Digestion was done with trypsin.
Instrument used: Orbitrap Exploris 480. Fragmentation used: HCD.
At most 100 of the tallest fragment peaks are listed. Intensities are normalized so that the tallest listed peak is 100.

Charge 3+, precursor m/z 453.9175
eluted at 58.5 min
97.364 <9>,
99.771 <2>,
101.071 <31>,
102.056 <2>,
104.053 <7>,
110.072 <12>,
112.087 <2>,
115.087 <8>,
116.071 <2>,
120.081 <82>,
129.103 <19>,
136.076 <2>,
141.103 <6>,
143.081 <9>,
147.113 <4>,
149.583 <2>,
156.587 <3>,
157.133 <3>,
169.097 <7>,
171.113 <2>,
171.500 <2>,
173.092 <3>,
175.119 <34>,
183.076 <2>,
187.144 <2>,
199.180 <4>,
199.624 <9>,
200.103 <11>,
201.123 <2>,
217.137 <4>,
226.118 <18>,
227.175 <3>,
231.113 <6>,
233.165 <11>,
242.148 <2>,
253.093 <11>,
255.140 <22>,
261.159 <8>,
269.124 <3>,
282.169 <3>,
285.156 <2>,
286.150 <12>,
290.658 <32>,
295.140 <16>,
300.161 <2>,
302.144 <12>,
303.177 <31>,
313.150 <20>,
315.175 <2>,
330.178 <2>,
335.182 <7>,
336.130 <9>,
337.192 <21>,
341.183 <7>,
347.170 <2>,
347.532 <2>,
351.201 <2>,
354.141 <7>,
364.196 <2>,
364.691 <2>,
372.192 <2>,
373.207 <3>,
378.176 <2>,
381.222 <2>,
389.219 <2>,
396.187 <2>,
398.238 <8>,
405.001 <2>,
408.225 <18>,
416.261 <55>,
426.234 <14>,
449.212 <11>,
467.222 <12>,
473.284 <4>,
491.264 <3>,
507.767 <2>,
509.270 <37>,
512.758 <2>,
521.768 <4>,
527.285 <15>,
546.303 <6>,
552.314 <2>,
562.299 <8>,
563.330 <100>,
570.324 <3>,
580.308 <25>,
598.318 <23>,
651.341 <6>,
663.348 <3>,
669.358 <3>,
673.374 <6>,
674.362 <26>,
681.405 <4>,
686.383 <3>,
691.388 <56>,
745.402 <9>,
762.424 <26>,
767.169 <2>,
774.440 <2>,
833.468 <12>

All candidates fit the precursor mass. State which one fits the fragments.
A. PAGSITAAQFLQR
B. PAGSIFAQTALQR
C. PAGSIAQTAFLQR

A, peptide PAGSITAAQFLQR. The b and y ions that match come to 15 for A, 7 for B and 9 for C.

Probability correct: 0.99
Ion assignments: 101.071 is immonium Q; 112.087 is immonium R-NH3; 115.087 is internal AA-CO; 120.081 is immonium F; 141.103 is a2; 143.081 is internal AA; 169.097 is b2; 173.092 is internal TA; 175.119 is y1; 200.103 is internal AQ; 201.123 is internal SI; 226.118 is b3; 233.165 is internal FL-CO; 242.148 is internal LQ; 261.159 is internal FL; 282.169 is y4++; 285.156 is a4; 286.150 is y2-NH3; 295.140 is b4-H2O; 303.177 is y2; 313.150 is b4; 347.170 is internal AQF; 373.207 is y6-NH3++; 389.219 is internal QFL; 398.238 is a5; 408.225 is b5-H2O; 416.261 is y3; 426.234 is b5; 509.270 is b6-H2O; 527.285 is b6; 546.303 is y4-NH3; 563.330 is y4; 570.324 is a7; 580.308 is b7-H2O; 598.318 is b7; 651.341 is b8-H2O; 669.358 is b8; 674.362 is y5-NH3; 691.388 is y5; 745.402 is y6-NH3; 762.424 is y6; 833.468 is y7